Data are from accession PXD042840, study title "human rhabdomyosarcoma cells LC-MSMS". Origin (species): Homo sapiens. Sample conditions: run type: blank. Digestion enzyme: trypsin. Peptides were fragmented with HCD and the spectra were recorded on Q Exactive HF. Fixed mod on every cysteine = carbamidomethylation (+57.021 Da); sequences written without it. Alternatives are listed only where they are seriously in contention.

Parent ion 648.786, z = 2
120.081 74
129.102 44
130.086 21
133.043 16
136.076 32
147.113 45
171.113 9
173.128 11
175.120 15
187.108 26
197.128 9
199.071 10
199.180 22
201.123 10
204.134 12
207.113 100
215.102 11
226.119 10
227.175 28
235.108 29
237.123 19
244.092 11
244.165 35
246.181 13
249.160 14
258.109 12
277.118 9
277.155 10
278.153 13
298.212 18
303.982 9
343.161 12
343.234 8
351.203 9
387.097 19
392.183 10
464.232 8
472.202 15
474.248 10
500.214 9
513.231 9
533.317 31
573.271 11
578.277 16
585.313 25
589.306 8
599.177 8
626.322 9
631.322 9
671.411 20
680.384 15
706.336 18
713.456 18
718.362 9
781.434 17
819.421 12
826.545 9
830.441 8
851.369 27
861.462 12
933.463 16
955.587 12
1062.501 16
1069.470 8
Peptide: (pyro)-QDCETFGMVVK
Probability correct: 0.99
Modified residues: cyclisation to pyroglutamate on the N-terminus
Chemical formula: C55H85N13O19S2
Calculated monoisotopic mass: 1295.5526 Da
Precursor neutral mass: 1295.557 Da
Labelled peaks: {"y1+ +K": 147.113, "y2+ +V": 246.181, "y5+ +GMV": 533.317, "y6+ +F": 680.384, "y7+ +T": 781.434, "b3+ +(pyro)-QDC": 387.097, "y1-H2O+": 129.102, "y1-NH3+": 130.086, "b5-H2O+": 599.177, "a2+": 199.071, "imm F": 120.081, "imm C(cam)": 133.043}
Likely interfering peptide: SFENIQNWMK (2+, m/z 648.81): b2+ 235.108, y2+ 278.153, y3+ 464.232, y4+ 578.277, y5+ 706.336, y6+ 819.421, y7+ 933.463, y8+ 1062.501